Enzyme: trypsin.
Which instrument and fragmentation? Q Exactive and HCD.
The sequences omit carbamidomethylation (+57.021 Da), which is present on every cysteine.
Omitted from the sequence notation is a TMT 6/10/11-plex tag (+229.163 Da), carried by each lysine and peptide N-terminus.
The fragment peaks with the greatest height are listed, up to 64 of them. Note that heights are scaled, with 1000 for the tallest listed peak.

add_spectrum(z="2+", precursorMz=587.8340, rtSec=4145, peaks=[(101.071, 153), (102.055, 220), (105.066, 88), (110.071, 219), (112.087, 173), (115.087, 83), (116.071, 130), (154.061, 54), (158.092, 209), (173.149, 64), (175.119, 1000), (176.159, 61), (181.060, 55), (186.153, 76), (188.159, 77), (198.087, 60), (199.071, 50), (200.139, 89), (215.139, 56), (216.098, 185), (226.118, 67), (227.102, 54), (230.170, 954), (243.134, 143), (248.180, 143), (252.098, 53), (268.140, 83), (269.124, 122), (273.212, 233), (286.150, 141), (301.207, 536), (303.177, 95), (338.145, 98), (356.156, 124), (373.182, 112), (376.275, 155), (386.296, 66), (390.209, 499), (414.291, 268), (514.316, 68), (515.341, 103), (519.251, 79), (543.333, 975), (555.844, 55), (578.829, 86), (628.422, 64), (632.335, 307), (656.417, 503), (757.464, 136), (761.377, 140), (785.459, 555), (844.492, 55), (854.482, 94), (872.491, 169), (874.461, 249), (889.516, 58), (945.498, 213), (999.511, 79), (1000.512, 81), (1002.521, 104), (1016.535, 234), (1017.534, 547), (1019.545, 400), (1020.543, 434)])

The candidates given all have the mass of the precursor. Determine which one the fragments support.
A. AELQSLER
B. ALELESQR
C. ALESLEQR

B = ALELESQR. How many b and y ions match? 5 for A, 13 for B and 9 for C.

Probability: 99%
What each peak is: y1 175.119, b3 543.333, intact tag 230.170, b5 785.459, b1 301.207, b4 656.417, y3 390.209, y5 632.335, b2 414.291, y7 874.461, a1 273.212, E immonium 102.055, y1-NH3 158.092, internal SQ 216.098, R-NH3 immonium 112.087, b6 872.491, Q immonium 101.071, internal LE 243.134, y2-NH3 286.150, y6 761.377, a5 757.464, y3-NH3 373.182, a3 515.341, y2 303.177, b6-H2O 854.482, p-H2O++ 578.829, y4 519.251, a2 386.296, a4 628.422, internal SQ-H2O 198.087, internal LE-CO 215.139, a6 844.492